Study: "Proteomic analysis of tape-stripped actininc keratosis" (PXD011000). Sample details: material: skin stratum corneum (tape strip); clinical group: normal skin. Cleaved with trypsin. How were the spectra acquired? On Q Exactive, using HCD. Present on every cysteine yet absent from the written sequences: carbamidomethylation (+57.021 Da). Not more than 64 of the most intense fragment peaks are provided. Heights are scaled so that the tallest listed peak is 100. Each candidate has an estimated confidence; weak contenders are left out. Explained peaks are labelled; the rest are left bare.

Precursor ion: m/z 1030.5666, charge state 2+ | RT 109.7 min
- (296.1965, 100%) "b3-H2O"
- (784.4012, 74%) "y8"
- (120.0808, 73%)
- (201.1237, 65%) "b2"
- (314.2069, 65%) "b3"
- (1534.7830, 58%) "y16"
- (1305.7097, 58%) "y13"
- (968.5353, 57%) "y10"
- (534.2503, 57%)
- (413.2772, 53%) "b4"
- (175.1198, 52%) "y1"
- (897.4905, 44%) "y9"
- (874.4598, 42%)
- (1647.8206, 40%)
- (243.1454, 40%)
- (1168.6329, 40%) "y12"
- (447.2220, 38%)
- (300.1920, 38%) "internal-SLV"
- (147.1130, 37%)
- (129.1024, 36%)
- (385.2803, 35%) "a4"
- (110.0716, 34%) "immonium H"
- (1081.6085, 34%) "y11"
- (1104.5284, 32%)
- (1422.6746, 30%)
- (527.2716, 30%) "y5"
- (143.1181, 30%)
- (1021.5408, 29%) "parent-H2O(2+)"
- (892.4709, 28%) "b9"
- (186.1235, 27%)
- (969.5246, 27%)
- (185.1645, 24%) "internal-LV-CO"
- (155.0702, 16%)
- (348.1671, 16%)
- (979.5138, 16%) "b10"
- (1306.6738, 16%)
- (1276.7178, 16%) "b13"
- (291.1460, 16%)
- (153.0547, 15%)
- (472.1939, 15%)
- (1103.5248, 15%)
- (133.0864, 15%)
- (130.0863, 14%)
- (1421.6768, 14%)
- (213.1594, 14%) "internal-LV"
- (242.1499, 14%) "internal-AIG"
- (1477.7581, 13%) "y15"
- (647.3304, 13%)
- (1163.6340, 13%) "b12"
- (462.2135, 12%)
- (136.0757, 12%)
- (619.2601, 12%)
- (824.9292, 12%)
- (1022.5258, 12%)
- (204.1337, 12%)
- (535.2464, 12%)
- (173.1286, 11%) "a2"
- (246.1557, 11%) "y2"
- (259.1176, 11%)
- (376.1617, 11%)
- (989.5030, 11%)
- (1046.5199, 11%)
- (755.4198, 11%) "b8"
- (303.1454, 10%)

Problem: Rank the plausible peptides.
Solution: ISLVLGGDHSLAIGSISGHAR
Confidence in the match: very high, 99%

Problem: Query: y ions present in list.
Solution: y1, y2, y5, y8, y9, y10, y11, y12, y13, y15 and y16.